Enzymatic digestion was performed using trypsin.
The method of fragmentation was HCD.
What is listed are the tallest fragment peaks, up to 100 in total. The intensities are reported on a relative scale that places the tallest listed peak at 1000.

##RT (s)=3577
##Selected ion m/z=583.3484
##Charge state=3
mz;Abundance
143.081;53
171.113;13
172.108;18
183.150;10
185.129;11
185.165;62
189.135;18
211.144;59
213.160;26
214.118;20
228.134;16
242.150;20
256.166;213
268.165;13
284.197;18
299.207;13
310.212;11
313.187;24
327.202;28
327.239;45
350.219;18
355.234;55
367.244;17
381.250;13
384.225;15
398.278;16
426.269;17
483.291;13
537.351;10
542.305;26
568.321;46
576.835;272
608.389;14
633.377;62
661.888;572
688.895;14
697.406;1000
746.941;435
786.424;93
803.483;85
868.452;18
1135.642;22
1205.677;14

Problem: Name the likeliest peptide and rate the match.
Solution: AALVAGLPLRPFPAAGGR[+14.0157]
Est. probability: 99%

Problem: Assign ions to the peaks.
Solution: y14(2+) 697.41, y13(2+) 661.89, y15(2+) 746.94, y11(2+) 576.84, b3 256.17, y8 786.42, y16(2+) 803.48, y12(2+) 633.38, internal-LV-CO 185.17, internal-LP 211.14, b4 355.23, b2 143.08, y11-NH3(2+) 568.32, a4 327.24, y6 542.31, internal-LV 213.16, y11-NH3 1135.64, internal-AGL 242.15, y1 189.14, y1-NH3 172.11, internal-ALV 284.20, internal-PLR 367.24, b5 426.27, internal-VAG 228.13, a5 398.28, y14-NH3(2+) 688.90, b6 483.29, internal-GLP 268.17, internal-GLPL 381.25, internal-VA 171.11, internal-AL 185.13, internal-LP-CO 183.15